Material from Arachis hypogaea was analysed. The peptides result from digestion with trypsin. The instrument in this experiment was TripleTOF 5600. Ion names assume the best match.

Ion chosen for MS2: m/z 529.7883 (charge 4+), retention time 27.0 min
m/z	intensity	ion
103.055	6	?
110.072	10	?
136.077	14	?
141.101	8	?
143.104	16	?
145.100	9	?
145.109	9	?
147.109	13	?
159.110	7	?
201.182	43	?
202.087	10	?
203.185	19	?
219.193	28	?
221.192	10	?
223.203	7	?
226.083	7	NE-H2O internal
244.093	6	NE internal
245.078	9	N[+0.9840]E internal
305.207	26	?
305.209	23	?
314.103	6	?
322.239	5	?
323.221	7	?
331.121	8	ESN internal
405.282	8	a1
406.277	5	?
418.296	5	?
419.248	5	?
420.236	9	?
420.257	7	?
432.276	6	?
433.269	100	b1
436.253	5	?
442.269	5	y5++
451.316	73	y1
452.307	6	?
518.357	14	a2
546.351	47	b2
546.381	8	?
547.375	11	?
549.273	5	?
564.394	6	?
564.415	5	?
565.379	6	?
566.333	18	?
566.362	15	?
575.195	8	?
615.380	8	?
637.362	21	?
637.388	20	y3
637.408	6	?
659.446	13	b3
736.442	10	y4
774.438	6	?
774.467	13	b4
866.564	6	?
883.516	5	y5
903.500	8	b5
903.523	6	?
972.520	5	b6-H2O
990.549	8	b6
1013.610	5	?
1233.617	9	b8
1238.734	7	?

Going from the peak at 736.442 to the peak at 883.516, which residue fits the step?
The residue mass of phenylalanine (F) is 147.068, which matches the gap of 147.074.

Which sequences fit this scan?
1) [+304.2054]-QLLN[+0.9840]ESNEFVADK[+304.2054]: almost certain

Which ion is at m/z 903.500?
The m/z 903.500 peak is b5, meaning the first 5 residues (QLLNE), charge 1+.

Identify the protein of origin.
Triosephosphate isomerase (Ahy_A08g039181, A0A445BVJ1), residues 101 to 113 (other genes whose proteins hold it: 1).

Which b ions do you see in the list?
b1, b2, b3, b4, b5, b6 and b8.